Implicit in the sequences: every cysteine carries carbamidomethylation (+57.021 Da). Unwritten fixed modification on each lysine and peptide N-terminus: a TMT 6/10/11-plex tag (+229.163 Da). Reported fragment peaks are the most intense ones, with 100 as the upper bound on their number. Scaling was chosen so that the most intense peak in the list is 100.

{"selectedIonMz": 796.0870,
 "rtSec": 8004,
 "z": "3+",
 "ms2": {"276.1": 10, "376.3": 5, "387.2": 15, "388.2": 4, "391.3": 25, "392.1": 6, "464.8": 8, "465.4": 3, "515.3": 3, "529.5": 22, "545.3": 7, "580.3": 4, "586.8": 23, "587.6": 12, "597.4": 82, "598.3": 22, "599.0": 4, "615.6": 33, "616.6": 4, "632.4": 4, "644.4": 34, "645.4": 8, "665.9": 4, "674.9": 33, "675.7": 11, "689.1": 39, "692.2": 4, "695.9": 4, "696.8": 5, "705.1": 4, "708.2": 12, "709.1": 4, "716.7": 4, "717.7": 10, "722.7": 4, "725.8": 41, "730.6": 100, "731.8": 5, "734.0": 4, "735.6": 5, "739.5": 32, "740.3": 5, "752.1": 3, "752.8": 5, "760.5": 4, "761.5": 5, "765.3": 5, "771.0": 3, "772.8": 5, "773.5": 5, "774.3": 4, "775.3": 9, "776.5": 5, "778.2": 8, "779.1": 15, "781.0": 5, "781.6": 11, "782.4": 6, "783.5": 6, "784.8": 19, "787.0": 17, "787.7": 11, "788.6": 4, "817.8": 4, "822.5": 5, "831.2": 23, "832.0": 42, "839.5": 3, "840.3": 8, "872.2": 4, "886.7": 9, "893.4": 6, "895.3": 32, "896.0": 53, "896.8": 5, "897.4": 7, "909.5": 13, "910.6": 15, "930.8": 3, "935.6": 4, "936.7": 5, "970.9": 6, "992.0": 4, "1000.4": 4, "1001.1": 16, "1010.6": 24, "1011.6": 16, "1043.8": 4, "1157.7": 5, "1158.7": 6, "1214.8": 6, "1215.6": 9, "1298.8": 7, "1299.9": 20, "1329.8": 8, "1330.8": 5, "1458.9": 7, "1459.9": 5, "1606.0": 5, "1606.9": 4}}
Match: AMLVHFEDGFTLAQPLPDR
How sure: almost certain, 99%
Modifications: only the fixed ones | Theoretical neutral mass: 2385.2354 Da | Explained intensity: 44% | Bond coverage: 13 of 18 | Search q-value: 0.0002 | Observed mass: 2385.239 Da
Marked peaks: y3 (387.2); y5 (597.4); y8 (909.5); y9 (1010.6); y10 (1157.7); y11 (1214.8); y12 (1329.8); y15++ (872.2); y18++ (1043.8); b3 (545.3); b4 (644.4); b5++ (391.3); b6++ (464.8); b7++ (529.5); b8++ (586.8); b9++ (615.6); b10++ (689.1); b11++ (739.5); b13++ (831.2); b14++ (895.3); b6-H2O (910.6); b12-H2O++ (787.0); b14-H2O++ (886.7); y3 isotope (388.2); y5 isotope (598.3); b4 isotope (645.4); y9 isotope (1011.6); y12 isotope (1330.8)

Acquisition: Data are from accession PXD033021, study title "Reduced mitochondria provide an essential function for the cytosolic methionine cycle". Sample from Paratrimastix pyriformis. The sample: material: cells; tmt channels: differential centrifugation subcellular fractions (LOPIT). Peptides were produced with trypsin as the protease. Spectra were recorded on Orbitrap Fusion using CID fragmentation. MS2 resolution: low (0.5 m/z tolerance).